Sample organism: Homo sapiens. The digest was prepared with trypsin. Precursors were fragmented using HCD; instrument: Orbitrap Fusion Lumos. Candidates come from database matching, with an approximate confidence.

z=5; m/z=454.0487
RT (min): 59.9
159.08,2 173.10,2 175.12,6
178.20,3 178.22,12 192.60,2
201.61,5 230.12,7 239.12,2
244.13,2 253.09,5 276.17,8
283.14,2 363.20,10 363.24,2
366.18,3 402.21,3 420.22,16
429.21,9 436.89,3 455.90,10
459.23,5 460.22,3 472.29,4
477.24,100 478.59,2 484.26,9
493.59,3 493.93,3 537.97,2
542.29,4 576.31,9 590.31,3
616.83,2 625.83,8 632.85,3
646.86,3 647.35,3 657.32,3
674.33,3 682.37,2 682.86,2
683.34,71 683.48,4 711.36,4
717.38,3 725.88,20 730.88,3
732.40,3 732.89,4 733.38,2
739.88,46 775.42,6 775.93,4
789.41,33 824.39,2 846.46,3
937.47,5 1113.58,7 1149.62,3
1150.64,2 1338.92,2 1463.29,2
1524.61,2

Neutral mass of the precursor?
Result 2265.207 Da; calc: (m/z − 1.00728) × 5.

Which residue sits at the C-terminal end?
Arginine, symbol R.

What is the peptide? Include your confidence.
DAK[+114.0429]LDKSQIHDIVLVGGSTR (prob. 0.99)

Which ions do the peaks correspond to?
477.24 [y5], 683.34 [b11^2], 739.88 [b12^2], 789.41 [b13^2], 420.22 [y4], 455.90 [b11^3], 363.20 [y3], 576.31 [y6], 429.21 [b3], 625.83 [b10^2], 276.17 [y2], 1113.58 [b9], 230.12 [y5-18^2], 175.12 [y1], 201.61 [y4-18^2], 253.09 [HD internal], 459.23 [y5-18], 542.29 [b4], 732.89 [y14-17^2], 657.32 [b5], 674.33 [b11-18^2], 732.40 [y14-18^2], 493.59 [b12^3], 402.21 [y4-18], 730.88 [b12-18^2], 366.18 [IHD internal], 159.08 [a2], 239.12 [y5^2], 244.13 [DK internal], 173.10 [y3-18^2]

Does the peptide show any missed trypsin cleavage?
1, namely after K6.

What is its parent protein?
Heat shock cognate 71 kDa protein (HSPA8, P11142), residues 323 to 342.